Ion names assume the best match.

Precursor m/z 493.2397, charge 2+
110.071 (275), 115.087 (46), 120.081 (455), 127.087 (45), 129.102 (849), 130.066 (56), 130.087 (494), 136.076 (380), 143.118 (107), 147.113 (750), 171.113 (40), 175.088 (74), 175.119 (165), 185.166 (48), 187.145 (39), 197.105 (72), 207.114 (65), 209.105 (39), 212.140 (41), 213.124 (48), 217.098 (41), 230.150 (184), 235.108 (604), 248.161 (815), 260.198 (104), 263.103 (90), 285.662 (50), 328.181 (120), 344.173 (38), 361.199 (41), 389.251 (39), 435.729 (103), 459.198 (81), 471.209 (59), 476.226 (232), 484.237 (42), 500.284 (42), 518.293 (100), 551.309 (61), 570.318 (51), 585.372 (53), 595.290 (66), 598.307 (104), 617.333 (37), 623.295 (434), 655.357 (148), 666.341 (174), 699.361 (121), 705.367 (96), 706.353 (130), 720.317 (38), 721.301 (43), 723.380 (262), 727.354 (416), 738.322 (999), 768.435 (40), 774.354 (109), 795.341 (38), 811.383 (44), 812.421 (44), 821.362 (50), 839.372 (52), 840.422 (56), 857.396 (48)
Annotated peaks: 120.081 (immonium F); 129.102 (y1-H2O); 130.087 (y1-NH3); 147.113 (y1); 230.150 (y2-H2O); 235.108 (a2); 248.161 (y2); 263.103 (b2); 361.199 (int. FGR); 435.729 (y7^2); 459.198 (b4-NH3); 476.226 (b4); 484.237 (p-H2O^2); 623.295 (b5); 705.367 (y6-H2O); 706.353 (y6-NH3); 720.317 (b6-H2O); 721.301 (b6-NH3); 723.380 (y6); 738.322 (b6); 821.362 (b7-H2O); 839.372 (b7)
First choice: DFGRFDTK
Confidence: 99%
Lower-ranked matches: none
Mods: none
Molecular formula: C44H64N12O14
Error: -1.7 ppm
Share of listed intensity explained: 65%
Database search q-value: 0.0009

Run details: The digesting enzyme was trypsin. Acquired with HCD fragmentation.